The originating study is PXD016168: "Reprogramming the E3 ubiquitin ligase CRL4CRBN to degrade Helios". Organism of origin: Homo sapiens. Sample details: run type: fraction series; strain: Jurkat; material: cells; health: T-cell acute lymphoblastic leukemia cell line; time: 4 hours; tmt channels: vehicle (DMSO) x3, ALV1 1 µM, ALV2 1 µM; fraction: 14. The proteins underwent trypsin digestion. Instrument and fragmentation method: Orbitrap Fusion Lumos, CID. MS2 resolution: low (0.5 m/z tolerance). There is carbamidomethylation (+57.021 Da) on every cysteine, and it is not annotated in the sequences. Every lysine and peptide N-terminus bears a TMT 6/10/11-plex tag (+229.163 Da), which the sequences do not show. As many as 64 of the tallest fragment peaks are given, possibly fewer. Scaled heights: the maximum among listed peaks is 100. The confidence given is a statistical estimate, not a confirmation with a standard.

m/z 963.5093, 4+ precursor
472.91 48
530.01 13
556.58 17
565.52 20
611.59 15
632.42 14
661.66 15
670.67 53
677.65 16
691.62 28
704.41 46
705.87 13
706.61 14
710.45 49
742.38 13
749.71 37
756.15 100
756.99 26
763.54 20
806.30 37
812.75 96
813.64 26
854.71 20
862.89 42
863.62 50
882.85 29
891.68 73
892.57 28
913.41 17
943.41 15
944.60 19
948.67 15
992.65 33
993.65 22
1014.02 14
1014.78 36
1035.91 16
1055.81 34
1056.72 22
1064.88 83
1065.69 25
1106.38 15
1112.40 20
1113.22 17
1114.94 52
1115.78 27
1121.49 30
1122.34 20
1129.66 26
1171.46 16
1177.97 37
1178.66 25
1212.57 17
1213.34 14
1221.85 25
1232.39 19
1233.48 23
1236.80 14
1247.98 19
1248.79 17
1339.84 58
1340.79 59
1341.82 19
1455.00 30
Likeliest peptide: KLEDNYCEITGMNTLLSAPIHTQMQQK, 99%
Formula: C158[13C]12H279N40[15N]3O51S3 | Error: +1.2 ppm | Explained intensity: 59% | Protein: Outer kinetochore KNL1 complex subunit KNL1 (KNL1, Q8NG31) | Observed mass: 3850.008 Da | Order not shown by the fragments: K1-D4, T10-G11, M12-N13, S17-A18, P19-I20, Q25-K27
Ion assignments: 472.91 (b4++) | 530.01 (b5++) | 565.52 (y7++) | 611.59 (b6++) | 632.42 (y3+) | 670.67 (y9++) | 691.62 (b7++) | 749.71 (y11++) | 756.15 (b8++) | 763.54 (y4+) | 806.30 (y12++) | 812.75 (b9++) | 862.89 (y13++) | 891.68 (y5+) | 892.57 (y5+ iso1) | 913.41 (y14++) | 944.60 (b4+) | 992.65 (y6+) | 993.65 (y6+ iso1) | 1014.02 (b13++) | 1035.91 (y16++) | 1064.88 (b14++) | 1114.94 (y18++) | 1121.49 (b15++) | 1129.66 (y7+) | 1171.46 (y19++) | 1177.97 (b16++) | 1221.85 (b6+) | 1339.84 (y9+) | 1340.79 (y9+ iso1)